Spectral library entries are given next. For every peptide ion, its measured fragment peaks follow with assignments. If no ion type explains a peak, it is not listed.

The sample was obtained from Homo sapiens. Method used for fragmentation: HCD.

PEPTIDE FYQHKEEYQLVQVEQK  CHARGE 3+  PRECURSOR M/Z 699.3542
147.113/23 = y1;228.134/25 = VQ internal;257.161/19 = y2-H2O;258.144/36 = y2-NH3;275.171/33 = y2
283.143/92 = a2;292.129/25 = YQ internal;311.138/24 = b2;341.218/17 = QLV internal;357.176/8 = QVE internal
386.203/37 = y3-H2O;404.214/28 = y3;439.194/14 = b3;503.284/45 = y4;563.252/18 = b8 2+
613.326/16 = y5-H2O;614.316/30 = y5-NH3;618.773/26 = b9-NH3 2+;627.282/20 = b9 2+;631.344/59 = y5
683.824/33 = b10 2+;730.409/100 = y6;815.373/19 = b6-H2O;829.422/14 = y13 2+;843.494/70 = y7
884.959/27 = y14-NH3 2+;954.523/8 = y8-NH3;962.435/19 = b7;971.559/12 = y8;1125.500/18 = b8
1366.647/13 = b10
How sure: 99%